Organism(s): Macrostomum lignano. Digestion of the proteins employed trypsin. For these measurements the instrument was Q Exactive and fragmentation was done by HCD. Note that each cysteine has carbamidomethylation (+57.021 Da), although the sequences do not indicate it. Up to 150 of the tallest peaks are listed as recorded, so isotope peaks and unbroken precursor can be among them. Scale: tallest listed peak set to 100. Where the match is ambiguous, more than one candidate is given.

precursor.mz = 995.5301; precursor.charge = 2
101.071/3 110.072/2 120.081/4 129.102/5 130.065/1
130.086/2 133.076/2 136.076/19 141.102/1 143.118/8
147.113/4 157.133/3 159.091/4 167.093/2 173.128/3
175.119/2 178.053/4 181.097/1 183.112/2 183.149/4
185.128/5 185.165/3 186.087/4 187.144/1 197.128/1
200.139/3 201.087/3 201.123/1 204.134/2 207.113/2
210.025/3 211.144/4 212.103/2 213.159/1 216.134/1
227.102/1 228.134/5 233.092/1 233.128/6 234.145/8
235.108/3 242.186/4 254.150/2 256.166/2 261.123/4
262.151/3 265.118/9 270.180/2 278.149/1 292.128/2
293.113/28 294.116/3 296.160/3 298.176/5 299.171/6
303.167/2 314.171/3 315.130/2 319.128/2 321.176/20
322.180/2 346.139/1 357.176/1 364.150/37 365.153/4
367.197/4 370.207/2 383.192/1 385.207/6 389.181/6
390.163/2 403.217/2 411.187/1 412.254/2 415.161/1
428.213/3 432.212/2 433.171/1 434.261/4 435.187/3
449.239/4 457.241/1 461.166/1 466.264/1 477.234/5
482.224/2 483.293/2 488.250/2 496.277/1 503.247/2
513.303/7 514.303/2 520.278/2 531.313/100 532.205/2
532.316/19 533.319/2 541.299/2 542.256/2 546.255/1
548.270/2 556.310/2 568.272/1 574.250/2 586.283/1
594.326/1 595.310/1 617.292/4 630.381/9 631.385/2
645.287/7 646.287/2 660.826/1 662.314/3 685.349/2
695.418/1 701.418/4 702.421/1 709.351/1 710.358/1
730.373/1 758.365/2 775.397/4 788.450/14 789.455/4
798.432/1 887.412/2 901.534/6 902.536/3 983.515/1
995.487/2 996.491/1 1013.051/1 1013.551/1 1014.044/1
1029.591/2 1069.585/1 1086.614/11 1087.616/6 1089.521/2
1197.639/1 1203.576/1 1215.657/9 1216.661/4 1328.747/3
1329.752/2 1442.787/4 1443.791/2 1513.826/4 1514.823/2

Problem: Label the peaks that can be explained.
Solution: 147.113 y1 +K, 234.145 y2 +S, 321.176 y3 +S, 434.261 y4 +L, 531.313 y5 +P, 630.381 y6 +V, 701.418 y7 +A, 788.450 y8 +S, 901.534 y9 +I, 1029.591 y10 +Q, 1086.614 y11 +G, 1215.657 y12 +E, 1328.747 y13 +L, 1442.787 y14 +N, 1513.826 y15 +A, 293.113 b2 +YE, 364.150 b3 +A, 477.234 b4 +L, 548.270 b5 +A, 662.314 b6 +N, 775.397 b7 +L, 1089.521 b10 +EGQ, 129.102 y1-H2O, 130.086 y1-NH3, 216.134 y2-H2O, 303.167 y3-H2O, 513.303 y5-H2O, 1069.585 y11-NH3, 1197.639 y12-H2O, 346.139 b3-H2O, 645.287 b6-NH3, 758.365 b7-NH3, 887.412 b8-NH3, 265.118 a2, 449.239 a4, 520.278 a5, 157.133 int AL-CO, 173.128 int IS-CO, 183.112 int IS-H2O, 183.149 int PL-CO, 185.128 int AL, 186.087 int AN, 197.128 int VP, 200.139 int NL-CO, 201.087 int EA, 201.123 int IS, 211.144 int PL, 228.134 int NL, 256.166 int ALA, 296.160 int EAL-H2O, 298.176 int PLS, 299.171 int LAN, 314.171 int EAL, 315.130 int EGQ, 357.176 int NLE, 370.207 int ALAN, 385.207 int EALA, 412.254 int LANL, 428.213 int ANLE, 101.071 immonium Q, 136.076 immonium Y, 294.116 b2 13C, 322.180 y3 13C, 365.153 b3 13C, 514.303 y5-H2O 13C, 532.316 y5 13C, 533.319 y5 13C2, 631.385 y6 13C, 646.287 b6-NH3 13C, 702.421 y7 13C, 789.455 y8 13C, 902.536 y9 13C, 1087.616 y11 13C, 1216.661 y12 13C, 1329.752 y13 13C, 1443.791 y14 13C, 1514.823 y15 13C

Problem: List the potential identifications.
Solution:
#1 YEALANLEGQISAVPLSSK - high

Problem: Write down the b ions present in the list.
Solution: b2, b3, b4, b5, b6, b7 and b10.

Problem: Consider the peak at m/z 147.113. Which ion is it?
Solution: What appears at m/z 147.113 is y1, namely the last residue (K), charge 1+.